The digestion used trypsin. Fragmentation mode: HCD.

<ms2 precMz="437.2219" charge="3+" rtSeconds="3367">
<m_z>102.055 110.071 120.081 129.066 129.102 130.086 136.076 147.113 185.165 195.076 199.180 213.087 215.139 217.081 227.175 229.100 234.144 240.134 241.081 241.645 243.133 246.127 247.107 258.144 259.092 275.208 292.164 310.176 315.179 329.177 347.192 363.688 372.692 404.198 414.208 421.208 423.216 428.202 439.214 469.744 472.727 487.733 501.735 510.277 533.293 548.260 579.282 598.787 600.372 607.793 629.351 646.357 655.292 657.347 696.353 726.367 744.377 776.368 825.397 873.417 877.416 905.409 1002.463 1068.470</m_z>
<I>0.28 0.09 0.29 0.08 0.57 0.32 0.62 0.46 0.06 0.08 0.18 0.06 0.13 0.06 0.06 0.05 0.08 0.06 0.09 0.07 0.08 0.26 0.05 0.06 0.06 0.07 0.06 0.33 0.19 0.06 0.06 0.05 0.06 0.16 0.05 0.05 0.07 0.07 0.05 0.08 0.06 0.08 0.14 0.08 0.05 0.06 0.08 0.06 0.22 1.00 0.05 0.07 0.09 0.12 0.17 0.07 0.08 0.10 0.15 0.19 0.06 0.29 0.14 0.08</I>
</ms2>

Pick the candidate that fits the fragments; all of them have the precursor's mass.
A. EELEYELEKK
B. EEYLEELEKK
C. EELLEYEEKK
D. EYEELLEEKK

C.

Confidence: 0.99
Annotated peaks: a1 at 102.055, y1-H2O at 129.102, y1-NH3 at 130.086, Y immonium at 136.076, y1 at 147.113, b2-H2O at 241.081, y4-H2O 2+ at 258.144, b2 at 259.092, y2 at 275.208, y6-H2O 2+ at 404.198, y7 2+ at 469.744, y4 at 533.293, y5 at 696.353, y6 at 825.397